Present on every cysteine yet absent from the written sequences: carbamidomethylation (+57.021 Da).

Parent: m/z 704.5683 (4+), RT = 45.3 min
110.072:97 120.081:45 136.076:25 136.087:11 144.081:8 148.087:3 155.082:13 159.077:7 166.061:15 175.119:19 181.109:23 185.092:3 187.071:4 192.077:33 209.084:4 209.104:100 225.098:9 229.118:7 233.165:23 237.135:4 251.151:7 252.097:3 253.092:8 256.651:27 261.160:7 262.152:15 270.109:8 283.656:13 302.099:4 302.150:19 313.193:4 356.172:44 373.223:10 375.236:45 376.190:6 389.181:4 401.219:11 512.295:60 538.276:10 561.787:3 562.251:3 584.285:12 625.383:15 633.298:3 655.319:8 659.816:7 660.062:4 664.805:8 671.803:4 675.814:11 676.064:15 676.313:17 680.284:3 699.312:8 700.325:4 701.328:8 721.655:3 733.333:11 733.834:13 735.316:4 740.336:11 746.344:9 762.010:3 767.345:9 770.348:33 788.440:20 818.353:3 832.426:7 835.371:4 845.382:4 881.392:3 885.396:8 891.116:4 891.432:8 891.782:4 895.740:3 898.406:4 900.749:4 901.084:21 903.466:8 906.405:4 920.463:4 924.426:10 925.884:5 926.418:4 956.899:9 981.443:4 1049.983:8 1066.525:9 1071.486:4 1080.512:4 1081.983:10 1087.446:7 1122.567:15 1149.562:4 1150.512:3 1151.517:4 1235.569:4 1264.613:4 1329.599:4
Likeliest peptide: DPGFVHSDGTISHHDM(ox)YDYLHLSR
Reliability: 0.99
Next best: nothing close
Formula: C123H175N35O40S; Calculated monoisotopic mass: 2814.2456 Da; Explained intensity: 51%; Protein match: Platelet-activating factor acetylhydrolase IB subunit alpha1 (PAFAH1B3, Q15102); Taxon: Homo sapiens; Residues the ladder does not order: P2-G3, F4-V5, D8-I11, S12-H13, D15-M16
Fragment annotation:
y1 +R: 175.119
y2 +S: 262.152
y3 +L: 375.236
y4 +H: 512.295
y4^2: 256.651
y5 +L: 625.383
y5^2: 313.193
y6 +Y: 788.440
y7 +D: 903.466
y8 +Y: 1066.525
y10^2 +DM(ox): 664.805
y11^2 +H: 733.333
y13^2 +SH: 845.382
y18^2: 1081.983
y18^3: 721.655
y19^2 +H: 1150.512
y19^3: 767.345
y23^3: 900.749
b3 +DPG: 270.109
b7: 740.336
b13^2: 675.814
b17^2: 956.899
y11-64^2: 701.328
y18-64^2: 1049.983
b3-18: 252.097
a2: 185.092
PG internal: 155.082
GT internal: 159.077
HS internal: 225.098
VH internal: 237.135
LH internal: 251.151
HD internal: 253.092
PGF internal: 302.150
PGFV internal: 401.219
PGFVH internal: 538.276
imm. H: 110.072
imm. F: 120.081
imm. Y: 136.076
b13^2+i: 676.313
y11^2+i: 733.834

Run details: Material from Homo sapiens was analysed. Fragmentation | HCD.